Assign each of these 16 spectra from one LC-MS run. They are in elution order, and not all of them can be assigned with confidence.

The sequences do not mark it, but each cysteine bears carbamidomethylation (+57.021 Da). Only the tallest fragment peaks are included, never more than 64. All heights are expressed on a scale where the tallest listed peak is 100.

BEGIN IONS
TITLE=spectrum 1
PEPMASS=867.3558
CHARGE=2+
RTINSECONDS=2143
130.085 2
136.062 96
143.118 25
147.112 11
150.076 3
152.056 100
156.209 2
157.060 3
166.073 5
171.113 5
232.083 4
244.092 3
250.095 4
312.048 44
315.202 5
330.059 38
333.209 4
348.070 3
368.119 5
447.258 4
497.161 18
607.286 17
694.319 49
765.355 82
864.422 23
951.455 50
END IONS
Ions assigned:
147.112: y1 +K
333.209: y3 +SV
447.258: y4 +N
607.286: y5 +C
694.319: y6 +S
765.355: y7 +A
864.422: y8 +V
951.455: y9 +S
171.113: b2 +GI
130.085: y1-NH3
315.202: y3-H2O
143.118: a2
244.092: int. NE
368.119: int. ISS[Phospho]
Peptide matches:
#1 GISS[Phospho]DNESVASCNSVK, 55%
#2 GIS[Phospho]SDNESVASCNSVK, 45%

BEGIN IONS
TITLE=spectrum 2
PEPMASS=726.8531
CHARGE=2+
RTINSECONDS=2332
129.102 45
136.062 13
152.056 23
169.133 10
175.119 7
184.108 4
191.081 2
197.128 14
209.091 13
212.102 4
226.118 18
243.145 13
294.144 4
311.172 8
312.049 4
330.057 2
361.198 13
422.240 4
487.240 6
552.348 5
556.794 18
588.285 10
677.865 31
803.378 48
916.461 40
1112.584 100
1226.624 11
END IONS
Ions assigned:
175.119: y1 +R
361.198: y2 +W
243.145: b2 +KN
552.348: b5 +PVI
487.240: y4-H3PO4
588.285: y5-H3PO4
803.378: y7-H3PO4
916.461: y8-H3PO4
1112.584: y10-H3PO4
556.794: y10-H3PO4++
1226.624: y11-H3PO4
226.118: b2-NH3
422.240: b4-NH3
677.865: p-H3PO4++
169.133: int. PV-CO
184.108: int. NP-CO
197.128: int. PV
212.102: int. NP
311.172: int. NPV
Peptide matches:
#1 KNPVISQTGS[Phospho]WR, 95%
Residues the ladder does not order: K1-N2, P3-I5, S6-S10

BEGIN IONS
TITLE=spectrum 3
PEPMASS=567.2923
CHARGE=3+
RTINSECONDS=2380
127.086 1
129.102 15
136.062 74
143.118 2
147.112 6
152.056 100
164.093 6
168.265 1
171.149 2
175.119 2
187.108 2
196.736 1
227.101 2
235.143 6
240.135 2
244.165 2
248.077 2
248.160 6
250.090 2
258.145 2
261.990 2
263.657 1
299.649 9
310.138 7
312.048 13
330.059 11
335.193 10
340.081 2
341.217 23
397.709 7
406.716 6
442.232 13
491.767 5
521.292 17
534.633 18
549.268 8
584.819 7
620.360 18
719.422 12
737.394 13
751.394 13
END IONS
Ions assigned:
147.112: y1 +K
248.160: y2 +T
335.193: y3 +S
521.292: y5 +SV
620.360: y6 +V
719.422: y7 +V
129.102: y1-H2O
737.394: y14-H3PO4++
299.649: b5-H3PO4++
406.716: b7-H3PO4++
442.232: b8-H3PO4++
491.767: b9-H3PO4++
584.819: b11-H3PO4++
534.633: p-H3PO4+++
Peptide matches:
#1 KS[Phospho]REDLTAVVSVSTK, 80%
#2 KSREDLT[Phospho]AVVSVSTK, 20%

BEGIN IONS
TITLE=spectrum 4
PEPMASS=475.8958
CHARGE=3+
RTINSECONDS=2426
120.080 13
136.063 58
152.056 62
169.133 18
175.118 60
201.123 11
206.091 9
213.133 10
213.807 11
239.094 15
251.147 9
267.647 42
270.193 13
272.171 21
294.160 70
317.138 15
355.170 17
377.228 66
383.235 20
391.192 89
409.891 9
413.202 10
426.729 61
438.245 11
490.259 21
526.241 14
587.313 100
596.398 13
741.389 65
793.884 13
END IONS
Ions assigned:
175.118: y1 +R
391.192: y3 +SE
490.259: y4 +V
587.313: y5 +P
294.160: y5++
270.193: b2 +RL
741.389: b7-H3PO4
201.123: int. LS
413.202: int. PVSE
Peptide matches:
#1 RLSSLS[Phospho]DPVSER, 35%
#2 RLSS[Phospho]LSDPVSER, 35%
#3 RLS[Phospho]SLSDPVSER, 20%

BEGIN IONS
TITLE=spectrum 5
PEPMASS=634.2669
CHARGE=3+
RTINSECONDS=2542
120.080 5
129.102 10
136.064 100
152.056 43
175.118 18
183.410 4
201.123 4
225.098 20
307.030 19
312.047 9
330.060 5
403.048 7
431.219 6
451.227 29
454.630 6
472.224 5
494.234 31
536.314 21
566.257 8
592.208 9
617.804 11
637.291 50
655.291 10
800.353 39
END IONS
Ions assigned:
175.118: y1 +R
451.227: y3 +FE
566.257: y4 +D
637.291: y5 +A
800.353: y6 +Y
655.291: y11++
225.098: b2 +SH
592.208: b5 +S[Phospho]SL
494.234: b5-H3PO4
201.123: int. SL
120.080: F immonium
Peptide matches:
#1 SHS[Phospho]SLPPNNSYADFER, 55%
#2 SHSS[Phospho]LPPNNSYADFER, 30%
#3 another sequence or form, 15%

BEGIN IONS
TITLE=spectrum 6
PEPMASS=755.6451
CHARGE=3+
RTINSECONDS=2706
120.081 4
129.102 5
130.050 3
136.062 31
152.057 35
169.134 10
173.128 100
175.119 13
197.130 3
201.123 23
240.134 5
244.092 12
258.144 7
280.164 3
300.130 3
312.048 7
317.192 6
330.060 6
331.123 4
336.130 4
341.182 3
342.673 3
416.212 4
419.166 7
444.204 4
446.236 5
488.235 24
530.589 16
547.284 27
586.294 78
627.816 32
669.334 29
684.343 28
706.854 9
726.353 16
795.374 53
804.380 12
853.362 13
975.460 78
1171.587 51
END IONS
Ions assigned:
175.119: y1 +R
317.192: y3 +AA
446.236: y4 +E
547.284: y5 +T
684.343: y6 +H
342.673: y6++
416.212: y7++ +F
975.460: y9 +GS
488.235: y9++
1171.587: y11 +PV
586.294: y11++
201.123: b2 +SL
258.144: b3 +G
444.204: b5 +GE
627.816: y12-H3PO4++
706.854: y14-H3PO4++
240.134: b3-H2O
173.128: a2
169.134: int. PV-CO
197.130: int. PV
244.092: int. GGE
341.182: int. PVGS
120.081: F immonium
Peptide matches:
#1 SLGGES[Phospho]SGGTT[Phospho]PVGSFHTEAAR, 55%
#2 SLGGESS[Phospho]GGTT[Phospho]PVGSFHTEAAR, 35%

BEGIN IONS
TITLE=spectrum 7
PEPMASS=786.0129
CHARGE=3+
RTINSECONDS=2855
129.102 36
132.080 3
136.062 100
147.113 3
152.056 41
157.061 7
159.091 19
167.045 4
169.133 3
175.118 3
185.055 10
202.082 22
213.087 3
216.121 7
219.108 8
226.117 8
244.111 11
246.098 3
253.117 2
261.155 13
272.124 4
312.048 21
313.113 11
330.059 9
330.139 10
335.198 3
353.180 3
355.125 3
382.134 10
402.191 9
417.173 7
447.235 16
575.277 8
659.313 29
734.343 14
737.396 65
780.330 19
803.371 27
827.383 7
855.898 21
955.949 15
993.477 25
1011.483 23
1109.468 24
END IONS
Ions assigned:
147.113: y1 +K
261.155: y2 +N
447.235: y3 +W
659.313: y5 +PD
1109.468: y9
202.082: b2 +SN
330.139: b3 +Q
417.173: b4 +S
129.102: y1-H2O
1011.483: y9-H3PO4
185.055: b2-NH3
313.113: b3-NH3
780.330: p-NH3+++
159.091: W immonium
Peptide matches:
#1 SNQSLGWGDSSKPVSS[Phospho]PDWNK, 65%
#2 SNQSLGWGDSSKPVS[Phospho]SPDWNK, 20%

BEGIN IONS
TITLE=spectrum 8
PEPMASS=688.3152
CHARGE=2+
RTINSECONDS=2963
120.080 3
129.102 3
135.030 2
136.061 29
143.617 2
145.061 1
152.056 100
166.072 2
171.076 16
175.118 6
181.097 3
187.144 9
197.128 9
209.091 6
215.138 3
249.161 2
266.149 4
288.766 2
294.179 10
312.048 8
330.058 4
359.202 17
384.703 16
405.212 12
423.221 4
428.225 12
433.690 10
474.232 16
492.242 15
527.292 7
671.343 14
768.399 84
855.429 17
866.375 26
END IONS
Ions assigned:
175.118: y1 +R
359.202: y3 +PS
866.375: y8
433.690: y8++
209.091: b2 +[Gln->pyro-Glu]-QP
423.221: b4 +LT
428.225: y4-H3PO4
527.292: y5-H3PO4
671.343: y7-H3PO4
768.399: y8-H3PO4
384.703: y8-H3PO4++
855.429: y9-H3PO4
405.212: b4-H2O
492.242: b5-H2O
181.097: a2
294.179: a3
145.061: int. GS
187.144: int. LT-CO
197.128: int. LT-H2O
215.138: int. LT
Peptide matches:
#1 [Gln->pyro-Glu]-QPLTSPGSVS[Phospho]PSR, 98%
Residues the ladder does not order: Q1-P2, L3-T4, P6-S10, P11-S12

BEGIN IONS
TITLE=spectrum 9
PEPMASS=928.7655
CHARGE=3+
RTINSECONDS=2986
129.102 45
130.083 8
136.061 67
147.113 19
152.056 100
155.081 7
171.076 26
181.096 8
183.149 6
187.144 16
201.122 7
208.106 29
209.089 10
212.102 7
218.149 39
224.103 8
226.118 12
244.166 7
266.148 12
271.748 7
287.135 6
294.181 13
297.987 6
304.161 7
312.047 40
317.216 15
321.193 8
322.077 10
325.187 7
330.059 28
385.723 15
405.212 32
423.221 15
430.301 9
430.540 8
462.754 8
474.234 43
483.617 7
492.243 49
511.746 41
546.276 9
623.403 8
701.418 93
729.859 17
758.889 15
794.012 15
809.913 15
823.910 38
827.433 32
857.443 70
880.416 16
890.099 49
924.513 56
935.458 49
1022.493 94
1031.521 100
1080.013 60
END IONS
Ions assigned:
147.113: y1 +K
218.149: y2 +A
317.216: y3 +V
430.301: y4 +I
701.418: y7 +PSS
1022.493: y10 +PGS[Phospho]
511.746: y10++
226.118: b2 +QP
129.102: y1-H2O
201.122: y2-NH3
385.723: y8-H3PO4++
924.513: y10-H3PO4
462.754: y10-H3PO4++
208.106: b2-H2O
209.089: b2-NH3
321.193: b3-H2O
423.221: b4-NH3
322.077: int. PGS[Phospho]
Peptide matches:
#1 QPLTSPGSVS[Phospho]PSRDSSVPGS[Phospho]PSSIVAK, 30%
#2 QPLTS[Phospho]PGSVSPSRDSSVPGS[Phospho]PSSIVAK, 30%
#3 QPLTSPGS[Phospho]VSPSRDSSVPGS[Phospho]PSSIVAK, 10%
#4 QPLTSPGSVSPSRDS[Phospho]SVPGS[Phospho]PSSIVAK, 10%
#5 another sequence or form, 20%

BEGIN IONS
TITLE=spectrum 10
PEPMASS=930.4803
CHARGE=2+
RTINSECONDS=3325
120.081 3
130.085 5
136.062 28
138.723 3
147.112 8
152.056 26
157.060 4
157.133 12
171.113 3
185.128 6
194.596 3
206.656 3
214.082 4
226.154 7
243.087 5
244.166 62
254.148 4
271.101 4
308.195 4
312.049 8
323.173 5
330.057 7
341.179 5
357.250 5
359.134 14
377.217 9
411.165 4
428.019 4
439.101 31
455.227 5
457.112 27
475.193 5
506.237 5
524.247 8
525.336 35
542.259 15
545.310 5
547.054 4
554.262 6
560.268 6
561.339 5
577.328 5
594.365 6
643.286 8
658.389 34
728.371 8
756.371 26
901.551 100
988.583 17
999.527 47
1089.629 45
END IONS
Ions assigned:
147.112: y1 +K
244.166: y2 +P
357.250: y3 +L
525.336: y5 +PA
999.527: y9
185.128: b2 +AL
560.268: b7
130.085: y1-NH3
226.154: y2-H2O
594.365: y6-H3PO4
901.551: y9-H3PO4
988.583: y10-H3PO4
1089.629: y11-H3PO4
254.148: b3-H2O
341.179: b4-H2O
455.227: b6-H2O
542.259: b7-H2O
157.133: a2
308.195: int. PPL
475.193: int. PPLS[Phospho]
643.286: int. PPLS[Phospho]PA
Peptide matches:
#1 ALSSGGSITSPPLS[Phospho]PALPK, 99%
Residues the ladder does not order: A1-L2, S3-S7, I8-S10, P11-S14, P15-A16

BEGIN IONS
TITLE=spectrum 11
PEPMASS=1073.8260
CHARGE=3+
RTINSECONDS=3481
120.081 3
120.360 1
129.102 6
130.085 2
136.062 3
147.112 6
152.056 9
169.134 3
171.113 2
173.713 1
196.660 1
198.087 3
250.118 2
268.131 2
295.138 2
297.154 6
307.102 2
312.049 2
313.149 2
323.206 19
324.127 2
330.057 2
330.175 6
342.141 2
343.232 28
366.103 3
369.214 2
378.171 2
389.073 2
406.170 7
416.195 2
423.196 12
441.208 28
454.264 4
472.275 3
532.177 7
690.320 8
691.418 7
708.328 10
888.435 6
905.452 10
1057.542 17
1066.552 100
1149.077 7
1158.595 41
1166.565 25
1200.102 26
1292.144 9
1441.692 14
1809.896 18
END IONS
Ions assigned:
147.112: y1 +K
343.232: y3 +PV
472.275: y4 +E
1166.565: y11
1441.692: y13 +FQ
1809.896: y17
905.452: y17++
1066.552: y20++ +PPK
1158.595: y22++ +PS
129.102: y1-H2O
130.085: y1-NH3
454.264: y4-H2O
1057.542: y20-H2O++
1200.102: y23-H3PO4++
1292.144: y25-H3PO4++
313.149: b4-H3PO4
441.208: b5-H3PO4
171.113: int. GI
323.206: int. PPK
366.103: int. PST[Phospho]
369.214: int. PTGI
120.081: F immonium
Peptide matches:
#1 GSVS[Phospho]QPST[Phospho]PSPPKPTGIFQTSANSSFEPVK, 35%
#2 GS[Phospho]VSQPST[Phospho]PSPPKPTGIFQTSANSSFEPVK, 30%
#3 GSVS[Phospho]QPS[Phospho]TPSPPKPTGIFQTSANSSFEPVK, 10%
#4 GS[Phospho]VSQPS[Phospho]TPSPPKPTGIFQTSANSSFEPVK, 10%
#5 another sequence or form, 15%

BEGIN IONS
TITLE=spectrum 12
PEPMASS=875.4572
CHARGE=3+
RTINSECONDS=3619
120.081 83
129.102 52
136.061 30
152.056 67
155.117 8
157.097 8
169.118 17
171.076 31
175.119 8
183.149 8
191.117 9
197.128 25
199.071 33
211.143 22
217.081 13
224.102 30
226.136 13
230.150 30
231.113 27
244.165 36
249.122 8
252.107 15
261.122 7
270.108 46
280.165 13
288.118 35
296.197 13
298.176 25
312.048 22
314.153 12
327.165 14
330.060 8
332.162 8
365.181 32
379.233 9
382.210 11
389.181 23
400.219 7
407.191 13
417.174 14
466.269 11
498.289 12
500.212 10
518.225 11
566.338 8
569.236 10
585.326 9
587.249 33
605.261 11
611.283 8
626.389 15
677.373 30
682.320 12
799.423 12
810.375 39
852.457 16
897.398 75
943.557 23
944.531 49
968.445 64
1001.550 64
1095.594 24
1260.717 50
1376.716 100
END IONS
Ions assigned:
244.165: y2 +PK
611.283: y5 +LSS[Phospho]
682.320: y6 +A
810.375: y8 +GA
897.398: y9 +S
968.445: y10 +A
1376.716: y14
1001.550: y20++
1095.594: y22++ +TS
217.081: b2 +ES
288.118: b3 +A
129.102: y1-H2O
157.097: y3-H3PO4++
400.219: y4-H3PO4
799.423: y9-H3PO4
199.071: b2-H2O
270.108: b3-H2O
417.174: b4-H2O
518.225: b5-H2O
605.261: b6-H2O
183.149: int. PI-CO
197.128: int. PV
211.143: int. PI
230.150: int. TK
231.113: int. FT-H2O
249.122: int. FT
280.165: int. SPI-H2O
296.197: int. PVV
298.176: int. SPI
407.191: int. SAFT
498.289: int. PISVT
626.389: int. PISVTK
120.081: F immonium
Peptide matches:
#1 ESAFTSPISVTKPVVLASGAALSS[Phospho]PK, 85%
#2 ESAFTSPISVTKPVVLASGAALS[Phospho]SPK, 10%
Residues the ladder does not order: E1-S2, T5-S6, P7-K12, P13-L16, G19-A20, L22-S24, P25-K26

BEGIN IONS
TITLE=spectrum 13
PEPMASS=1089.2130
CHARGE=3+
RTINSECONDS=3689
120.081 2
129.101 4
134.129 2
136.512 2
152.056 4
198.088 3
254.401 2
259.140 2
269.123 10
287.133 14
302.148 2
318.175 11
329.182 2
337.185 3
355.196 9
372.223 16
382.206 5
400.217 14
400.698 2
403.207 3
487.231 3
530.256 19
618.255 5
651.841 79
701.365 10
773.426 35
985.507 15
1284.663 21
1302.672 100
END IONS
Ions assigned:
318.175: y3 +GNK
530.256: y5 +PD
1302.672: y13
651.841: y13++
287.133: b4
400.217: b5 +L
701.365: b8 +PGF
129.101: y1-H2O
1284.663: y13-H2O
198.088: b3-H2O
269.123: b4-H2O
382.206: b5-H2O
259.140: a4
372.223: a5
302.148: int. PGF
329.182: int. GSAL
403.207: int. PPAH
487.231: int. PGFAN
120.081: F immonium
Peptide matches:
#1 AGSALPGFANS[Phospho]PAGSTSVVLVPPAHGTLVPDGNK, 35%
#2 AGSALPGFANSPAGSTS[Phospho]VVLVPPAHGTLVPDGNK, 10%
#3 AGSALPGFANSPAGS[Phospho]TSVVLVPPAHGTLVPDGNK, 10%
#4 another sequence or form, 45%

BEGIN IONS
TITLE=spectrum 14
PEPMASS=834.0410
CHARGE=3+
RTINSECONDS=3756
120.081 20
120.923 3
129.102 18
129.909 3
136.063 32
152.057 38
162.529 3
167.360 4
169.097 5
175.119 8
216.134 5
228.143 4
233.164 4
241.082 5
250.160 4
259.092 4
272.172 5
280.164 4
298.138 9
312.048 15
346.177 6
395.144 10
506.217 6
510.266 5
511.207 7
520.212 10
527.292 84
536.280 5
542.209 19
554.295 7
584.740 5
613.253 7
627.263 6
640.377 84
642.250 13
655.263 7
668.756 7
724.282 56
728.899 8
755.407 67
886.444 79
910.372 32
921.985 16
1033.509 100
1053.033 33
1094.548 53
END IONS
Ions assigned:
175.119: y1 +R
272.172: y2 +P
527.292: y5 +PTG
640.377: y6 +L
755.407: y7 +D
886.444: y8 +M
1033.509: y9 +F
228.143: b2 +AR
395.144: b3 +S[Phospho]
655.263: b5 +PY
910.372: b8 +SPA
520.212: b9++ +E
584.740: b10++ +E
642.250: b11++ +D
510.266: y5-NH3
724.282: b6-H2O
511.207: b9-H2O++
668.756: b12-H2O++
627.263: a5
169.097: int. PA
241.082: int. EE-H2O
259.092: int. EE
298.138: int. PAE
542.209: int. PAEED
120.081: F immonium
Peptide matches:
#1 ARS[Phospho]PYSPAEEDALFMDLPTGPR, 85%
#2 ARSPY[Phospho]SPAEEDALFMDLPTGPR, 10%
Residues the ladder does not order: A1-R2, P4-Y5, S6-A8, A12-L13, P18-G20

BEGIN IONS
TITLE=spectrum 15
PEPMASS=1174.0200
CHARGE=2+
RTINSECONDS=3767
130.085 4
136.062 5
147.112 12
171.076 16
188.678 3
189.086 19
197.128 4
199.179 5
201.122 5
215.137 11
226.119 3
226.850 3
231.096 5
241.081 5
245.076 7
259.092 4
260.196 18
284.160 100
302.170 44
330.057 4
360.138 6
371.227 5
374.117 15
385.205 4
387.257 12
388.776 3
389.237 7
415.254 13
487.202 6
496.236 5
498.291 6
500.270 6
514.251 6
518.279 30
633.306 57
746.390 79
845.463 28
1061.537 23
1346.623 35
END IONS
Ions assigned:
147.112: y1 +K
260.196: y2 +L
389.237: y3 +E
518.279: y4 +E
633.306: y5 +D
746.390: y6 +L
845.463: y7 +V
1061.537: y9 +SE
189.086: b2 +TS
302.170: b3 +L
415.254: b4 +I
130.085: y1-NH3
371.227: y3-H2O
500.270: y4-H2O
1346.623: y12-H3PO4
171.076: b2-H2O
284.160: b3-H2O
498.291: b5-H2O
387.257: a4
197.128: int. IT-H2O
201.122: int. SL
215.137: int. IT
231.096: int. TE
241.081: int. EE-H2O
245.076: int. ED
259.092: int. EE
360.138: int. TEE
374.117: int. EED
487.202: int. LDEE
Peptide matches:
#1 TSLITEEEDS[Phospho]TSEVLDEELK, 70%
#2 TSLITEEEDST[Phospho]SEVLDEELK, 20%

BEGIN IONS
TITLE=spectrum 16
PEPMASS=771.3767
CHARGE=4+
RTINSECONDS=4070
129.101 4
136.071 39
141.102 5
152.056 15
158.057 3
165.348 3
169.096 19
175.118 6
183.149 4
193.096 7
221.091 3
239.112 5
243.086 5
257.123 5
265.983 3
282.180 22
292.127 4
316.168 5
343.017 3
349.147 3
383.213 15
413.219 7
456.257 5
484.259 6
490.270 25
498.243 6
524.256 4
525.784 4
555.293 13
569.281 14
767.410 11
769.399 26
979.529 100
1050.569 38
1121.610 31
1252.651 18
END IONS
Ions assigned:
175.118: y1 +R
383.213: y3 +AH
498.243: y4 +D
569.281: y5 +A
769.399: y7 +SL
979.529: y9 +PL
490.270: y9++
1050.569: y10 +A
525.784: y10++
1121.610: y11 +A
1252.651: y12 +M
767.410: y15++ +PAL
292.127: b5++
141.102: int. PA-CO
169.096: int. PA
193.096: int. GY-CO
221.091: int. GY
257.123: int. QQ
282.180: int. PAL
316.168: int. ALM
413.219: int. PALM
484.259: int. PALMA
555.293: int. PALMAA
Peptide matches:
#1 SKSLS[Phospho]PS[Phospho]LLGYQQPALMAAPLSLADAHR, 20%
#2 S[Phospho]KSLS[Phospho]PSLLGYQQPALMAAPLSLADAHR, 20%
#3 SKS[Phospho]LS[Phospho]PSLLGYQQPALMAAPLSLADAHR, 15%
#4 SKSLS[Phospho]PSLLGY[Phospho]QQPALMAAPLSLADAHR, 10%
#5 another sequence or form, 35%

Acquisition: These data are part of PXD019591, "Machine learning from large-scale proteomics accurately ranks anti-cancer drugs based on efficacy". Material from Homo sapiens was analysed. The sample: material: cancer cell line. Peptides were generated by digestion with trypsin. MS instrument: Q Exactive Plus.